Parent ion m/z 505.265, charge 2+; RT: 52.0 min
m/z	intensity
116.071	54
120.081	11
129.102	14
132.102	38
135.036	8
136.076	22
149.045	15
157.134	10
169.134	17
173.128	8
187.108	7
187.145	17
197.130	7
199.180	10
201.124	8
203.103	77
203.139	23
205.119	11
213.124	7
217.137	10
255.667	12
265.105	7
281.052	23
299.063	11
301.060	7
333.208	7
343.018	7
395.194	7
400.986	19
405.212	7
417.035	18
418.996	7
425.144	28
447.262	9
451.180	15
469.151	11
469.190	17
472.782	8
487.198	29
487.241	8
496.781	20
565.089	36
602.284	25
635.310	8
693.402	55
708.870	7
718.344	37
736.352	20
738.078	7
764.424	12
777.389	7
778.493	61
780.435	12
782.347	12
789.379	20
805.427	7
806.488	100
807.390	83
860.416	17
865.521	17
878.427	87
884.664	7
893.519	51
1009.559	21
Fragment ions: 120.08 -> immonium F, 132.10 -> y1, 203.14 -> y2, 395.19 -> b7-H2O++, 405.21 -> b3, 635.31 -> b5, 718.34 -> b6-H2O, 736.35 -> b6, 789.38 -> b7-H2O, 807.39 -> b7, 860.42 -> b8-H2O, 878.43 -> b8
Best hit: KEFTETAAI (confident, 98%)
Modified residues: none | Formula: C45H72N10O16 | Matched intensity: 26% | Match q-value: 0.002 | Taxon: Homo sapiens | Neutral mass: 1008.515 Da | Stretches of unproven order: K1-F3, T4-E5

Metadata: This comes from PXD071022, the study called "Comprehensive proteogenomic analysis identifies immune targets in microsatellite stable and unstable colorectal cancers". Source organism: Homo sapiens. There was no protease digestion in this experiment. Measured on Orbitrap Ascend.